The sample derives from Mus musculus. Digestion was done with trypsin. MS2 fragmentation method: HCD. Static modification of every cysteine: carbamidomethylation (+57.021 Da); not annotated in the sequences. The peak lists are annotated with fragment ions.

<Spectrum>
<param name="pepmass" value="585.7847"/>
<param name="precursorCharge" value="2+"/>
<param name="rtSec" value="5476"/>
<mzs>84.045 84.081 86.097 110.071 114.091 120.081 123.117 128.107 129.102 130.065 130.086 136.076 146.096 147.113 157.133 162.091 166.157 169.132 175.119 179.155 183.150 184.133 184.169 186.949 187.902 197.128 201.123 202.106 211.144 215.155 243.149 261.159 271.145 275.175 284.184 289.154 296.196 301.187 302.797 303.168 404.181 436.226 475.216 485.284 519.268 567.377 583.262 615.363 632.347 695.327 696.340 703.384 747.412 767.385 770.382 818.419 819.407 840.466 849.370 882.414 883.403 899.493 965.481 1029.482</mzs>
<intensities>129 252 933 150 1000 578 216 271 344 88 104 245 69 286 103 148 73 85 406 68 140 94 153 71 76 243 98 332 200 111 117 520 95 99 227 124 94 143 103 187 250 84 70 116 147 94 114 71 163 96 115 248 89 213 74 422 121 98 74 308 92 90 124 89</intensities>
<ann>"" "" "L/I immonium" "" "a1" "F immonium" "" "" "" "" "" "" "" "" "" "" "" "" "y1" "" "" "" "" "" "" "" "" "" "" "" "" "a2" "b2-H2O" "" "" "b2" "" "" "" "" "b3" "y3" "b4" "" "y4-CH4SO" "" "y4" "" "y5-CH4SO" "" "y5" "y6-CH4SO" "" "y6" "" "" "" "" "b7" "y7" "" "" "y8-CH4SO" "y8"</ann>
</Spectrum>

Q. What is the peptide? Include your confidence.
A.
1. (+42.01)-VFDAIM(+15.99)NFR (confidence 85%)